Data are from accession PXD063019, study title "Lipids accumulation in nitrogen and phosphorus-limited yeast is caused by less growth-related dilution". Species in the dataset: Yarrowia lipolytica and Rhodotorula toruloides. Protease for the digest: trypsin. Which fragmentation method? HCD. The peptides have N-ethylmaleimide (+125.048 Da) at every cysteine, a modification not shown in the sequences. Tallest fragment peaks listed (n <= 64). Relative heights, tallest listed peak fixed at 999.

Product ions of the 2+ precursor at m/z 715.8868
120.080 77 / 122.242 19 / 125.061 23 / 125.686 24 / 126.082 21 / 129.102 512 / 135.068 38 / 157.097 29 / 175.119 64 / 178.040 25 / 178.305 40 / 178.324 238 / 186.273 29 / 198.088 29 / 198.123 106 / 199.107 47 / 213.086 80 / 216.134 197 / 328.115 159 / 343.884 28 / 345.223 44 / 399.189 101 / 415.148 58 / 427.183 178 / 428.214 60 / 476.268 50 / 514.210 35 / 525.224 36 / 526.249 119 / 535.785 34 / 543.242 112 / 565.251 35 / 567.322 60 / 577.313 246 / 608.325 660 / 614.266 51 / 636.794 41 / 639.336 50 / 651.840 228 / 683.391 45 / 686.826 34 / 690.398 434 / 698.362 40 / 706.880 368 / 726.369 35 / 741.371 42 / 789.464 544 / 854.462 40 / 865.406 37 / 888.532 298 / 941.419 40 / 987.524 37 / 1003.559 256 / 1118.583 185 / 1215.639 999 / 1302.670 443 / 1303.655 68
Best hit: KSPDDVVITMAVR
Match probability: 99%
Modifications: none
Formula: C61H107N17O20S
Intensity explained: 77%
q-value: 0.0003
Precursor neutral mass: 1429.759 Da
Peak annotations: y11 = 1215.639, y11^2 = 608.325, y7 = 789.464, y12 = 1302.670, y6 = 690.398, p-H2O^2 = 706.880, y8 = 888.532, y9 = 1003.559, y5 = 577.313, y12^2 = 651.840, b2 = 216.134, y10 = 1118.583, internal PDDV = 427.183, internal PDD = 328.115, internal PDDVV = 526.249, b5 = 543.242, b2-H2O = 198.123, internal PD = 213.086, y1 = 175.119, b4 = 428.214, internal SPDD = 415.148, y4 = 476.268, internal PDDVVI = 639.336, b2-NH3 = 199.107, y3 = 345.223, b7 = 741.371, b8 = 854.462, b5-H2O = 525.224